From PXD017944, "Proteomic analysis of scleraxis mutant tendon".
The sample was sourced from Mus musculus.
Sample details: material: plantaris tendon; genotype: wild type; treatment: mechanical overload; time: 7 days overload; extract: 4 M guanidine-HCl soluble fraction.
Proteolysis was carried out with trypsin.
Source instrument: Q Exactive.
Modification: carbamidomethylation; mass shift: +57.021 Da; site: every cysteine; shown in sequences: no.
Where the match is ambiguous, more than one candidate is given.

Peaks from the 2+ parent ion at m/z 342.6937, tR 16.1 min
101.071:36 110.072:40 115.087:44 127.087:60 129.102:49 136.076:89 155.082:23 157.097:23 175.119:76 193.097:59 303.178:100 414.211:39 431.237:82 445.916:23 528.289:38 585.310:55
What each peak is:
175.119  y1 +R
303.178  y3 +GA
431.237  y4 +Q
528.289  y5 +P
585.310  y6 +G
157.097  b2 +VG
414.211  y4-NH3
129.102  a2
127.087  internal-GP-CO
155.082  internal-GP
101.071  immonium Q
Hits: {"VGPQGAR": "near certain"}
PTMs: none | Elemental formula: C28H49N11O9 | Backbone bonds with an ion: 5 of 6 | Observed mass: 683.373 Da | Residues whose order the peaks leave open: G5-A6